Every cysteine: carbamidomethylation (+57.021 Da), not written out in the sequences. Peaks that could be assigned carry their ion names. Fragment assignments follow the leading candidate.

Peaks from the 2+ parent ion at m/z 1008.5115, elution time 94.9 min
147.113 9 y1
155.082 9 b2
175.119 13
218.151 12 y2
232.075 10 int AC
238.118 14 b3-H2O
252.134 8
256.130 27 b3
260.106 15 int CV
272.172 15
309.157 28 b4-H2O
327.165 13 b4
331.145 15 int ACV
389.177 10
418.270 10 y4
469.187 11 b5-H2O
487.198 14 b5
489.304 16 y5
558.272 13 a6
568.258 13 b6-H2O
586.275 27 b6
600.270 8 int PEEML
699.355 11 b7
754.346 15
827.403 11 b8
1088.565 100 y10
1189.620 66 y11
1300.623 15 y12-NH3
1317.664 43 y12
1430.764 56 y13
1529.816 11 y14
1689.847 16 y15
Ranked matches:
1. GPTACVLQTPEEMLATVAK	99%
PTMs: only the fixed ones
Chemical formula: C86H146N22O29S2
Calculated monoisotopic mass: 2015.0067 Da
Intensity explained: 91%
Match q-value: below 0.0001
Order not shown by the fragments: G1-P2, P10-L14, T16-V17

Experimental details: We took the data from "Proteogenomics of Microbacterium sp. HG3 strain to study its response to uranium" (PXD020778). This sample is of Microbacterium sp. origin. Sample conditions: strain: HG3. Proteolytic enzyme: trypsin. Source instrument: Q Exactive HF.